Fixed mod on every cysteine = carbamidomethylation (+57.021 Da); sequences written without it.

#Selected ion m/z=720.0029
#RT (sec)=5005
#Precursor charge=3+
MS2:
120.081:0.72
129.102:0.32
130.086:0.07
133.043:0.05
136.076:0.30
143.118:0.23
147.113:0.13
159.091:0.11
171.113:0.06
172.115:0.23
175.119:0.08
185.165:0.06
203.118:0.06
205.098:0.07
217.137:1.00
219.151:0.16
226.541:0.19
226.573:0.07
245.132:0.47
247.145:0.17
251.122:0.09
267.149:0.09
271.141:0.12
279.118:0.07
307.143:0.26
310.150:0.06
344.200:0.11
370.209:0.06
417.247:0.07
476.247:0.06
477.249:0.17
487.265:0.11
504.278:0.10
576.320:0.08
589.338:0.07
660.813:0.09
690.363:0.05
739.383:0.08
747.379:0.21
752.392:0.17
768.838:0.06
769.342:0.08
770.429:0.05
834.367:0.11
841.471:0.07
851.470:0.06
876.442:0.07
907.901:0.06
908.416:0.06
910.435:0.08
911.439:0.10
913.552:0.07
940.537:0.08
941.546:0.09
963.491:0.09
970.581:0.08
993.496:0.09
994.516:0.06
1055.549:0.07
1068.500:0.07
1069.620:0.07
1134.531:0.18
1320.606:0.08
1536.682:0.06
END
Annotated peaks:
y1: 147.113
y2: 307.143
y4: 477.249
y5: 576.320
y6: 739.383
y7: 876.442
y10: 1134.531
y11: 1320.606
y11++: 660.813
y13: 1536.682
y13++: 768.838
y14++: 834.367
y15++: 907.901
b2: 245.132
b3: 344.200
y1-H2O: 129.102
y1-NH3: 130.086
a2: 217.137
internal VF-CO: 219.151
internal VF: 247.145
internal FM-CO: 251.122
internal FM: 279.118
immonium F: 120.081
immonium C(cam): 133.043
immonium Y: 136.076
immonium W: 159.091
y13++ M+1: 769.342
Candidates, best first:
  MIVFMTDWGNSHYVGICK (0.99)
Elemental formula: C97H144N24O26S3; Calculated mass: 2156.9846 Da; Share of listed intensity explained: 60%; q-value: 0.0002; Source protein: Adenosyl-chloride synthase (Ferpe_0318, H9UAB6); Location: 1-18
Looks chimeric with: GLPNRVFGVFGTYGWSGGGVK [z=3] - b2 171.113, y5 417.247, y6 504.278, y8 747.379, b8 841.471, y9 910.435, b9 940.537

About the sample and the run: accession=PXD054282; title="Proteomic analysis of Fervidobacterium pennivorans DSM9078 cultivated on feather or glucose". Organism(s): Fervidobacterium pennivorans DSM 9078. Proteins were cut into peptides with trypsin. These spectra were measured on Orbitrap Exploris 480.